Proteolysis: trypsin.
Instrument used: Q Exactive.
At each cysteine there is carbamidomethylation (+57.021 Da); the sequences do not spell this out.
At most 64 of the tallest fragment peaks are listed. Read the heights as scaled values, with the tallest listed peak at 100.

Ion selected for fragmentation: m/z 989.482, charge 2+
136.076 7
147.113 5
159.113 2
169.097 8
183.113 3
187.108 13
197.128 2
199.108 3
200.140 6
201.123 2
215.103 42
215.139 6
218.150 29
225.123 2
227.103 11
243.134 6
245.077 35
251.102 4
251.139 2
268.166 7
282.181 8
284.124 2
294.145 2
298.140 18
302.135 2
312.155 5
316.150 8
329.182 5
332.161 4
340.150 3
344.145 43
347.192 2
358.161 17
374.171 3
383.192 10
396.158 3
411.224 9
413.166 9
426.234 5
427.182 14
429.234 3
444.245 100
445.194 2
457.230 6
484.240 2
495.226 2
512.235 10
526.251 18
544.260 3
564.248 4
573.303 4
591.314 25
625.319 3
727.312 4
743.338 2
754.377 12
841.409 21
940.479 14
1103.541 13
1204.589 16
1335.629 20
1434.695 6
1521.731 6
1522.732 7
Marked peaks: 147.113 (y1 +K), 218.150 (y2 +A), 347.192 (y3 +E), 444.245 (y4 +P), 591.314 (y5 +F), 754.377 (y6 +Y), 841.409 (y7 +S), 940.479 (y8 +V), 1103.541 (y9 +Y), 1204.589 (y10 +T), 1335.629 (y11 +M), 1434.695 (y12 +V), 1521.731 (y13 +S), 215.103 (b2 +VD), 344.145 (b3 +E), 457.230 (b4 +L), 544.260 (b5 +S), 200.140 (y2-H2O), 201.123 (y2-NH3), 329.182 (y3-H2O), 426.234 (y4-H2O), 573.303 (y5-H2O), 526.251 (b5-H2O), 625.319 (b6-H2O), 187.108 (a2), 316.150 (a3), 429.234 (a4), 199.108 (internal PE-CO), 215.139 (internal EL-CO), 225.123 (internal EL-H2O), 227.103 (internal PE), 243.134 (internal EL), 245.077 (internal DE), 251.102 (internal SY), 298.140 (internal PEA), 340.150 (internal DEL-H2O), 358.161 (internal DEL), 374.171 (internal FPE), 396.158 (internal MTY), 445.194 (internal DELS), 495.226 (internal VMTY), 136.076 (immonium Y), 1522.732 (y13 isotope)
Peptide matches:
- VDELSVMTYVSYFPEAK	99%
Modified residues: none
Calculated mass: 1976.9441 Da
Backbone bonds with an ion: 15 of 16
Observed mass: 1976.949 Da
Residues whose order the peaks leave open: V1-D2